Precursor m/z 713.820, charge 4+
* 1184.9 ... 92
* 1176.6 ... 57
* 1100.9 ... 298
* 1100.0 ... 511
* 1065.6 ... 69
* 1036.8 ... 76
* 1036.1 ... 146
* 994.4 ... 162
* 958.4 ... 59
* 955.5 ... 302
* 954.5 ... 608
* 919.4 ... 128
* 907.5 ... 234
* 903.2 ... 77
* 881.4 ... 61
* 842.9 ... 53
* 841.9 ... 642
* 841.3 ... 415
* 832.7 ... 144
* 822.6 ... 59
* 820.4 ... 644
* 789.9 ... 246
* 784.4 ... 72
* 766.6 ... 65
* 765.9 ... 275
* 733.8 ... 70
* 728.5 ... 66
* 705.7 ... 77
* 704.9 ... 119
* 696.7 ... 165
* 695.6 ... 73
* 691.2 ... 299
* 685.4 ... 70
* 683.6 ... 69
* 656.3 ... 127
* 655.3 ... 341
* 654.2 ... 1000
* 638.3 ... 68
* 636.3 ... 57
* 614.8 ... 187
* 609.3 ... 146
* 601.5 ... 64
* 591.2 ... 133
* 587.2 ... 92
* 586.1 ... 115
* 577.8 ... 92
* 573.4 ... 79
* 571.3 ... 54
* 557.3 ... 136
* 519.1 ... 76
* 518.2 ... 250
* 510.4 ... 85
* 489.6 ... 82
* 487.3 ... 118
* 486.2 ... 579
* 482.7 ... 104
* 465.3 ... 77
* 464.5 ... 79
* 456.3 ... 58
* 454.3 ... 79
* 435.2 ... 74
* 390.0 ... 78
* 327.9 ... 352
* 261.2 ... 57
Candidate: NGADHLLADAYSGHDGSPEM[Dioxidation]QPAPQNK
Match confidence: 0.90
PTMs: dioxidation on M20
Calculated monoisotopic mass: 2851.2467 Da
Matched intensity: 50%
Interpreted peaks: y2 (261.2), y6(2+) (327.9), b9(2+) (454.3), y4 (486.2), y4 iso1 (487.3), y5 (557.3), b6-NH3 (591.2), b12(2+) (614.8), y6-H2O (636.3), y6 (654.2), y6 iso1 (655.3), b20(3+) (691.2), y14(2+) (784.4), b23(3+) (789.9), y23(3+) or b17-H2O(2+) (832.7), b17(2+) (841.3), b9 (907.5), b19(2+) (954.5), b20(2+) (1036.1), b21(2+) (1100.0)

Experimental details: Sample origin: Homo sapiens. The sample: strain: HEK293T; material: cell lysate; extract: FLAG-M2 immunoprecipitation, in-gel digest. Proteins were proteolysed with trypsin. Note that the data were acquired on Orbitrap Fusion Lumos with CID fragmentation. MS2 resolution: low (0.5 m/z tolerance).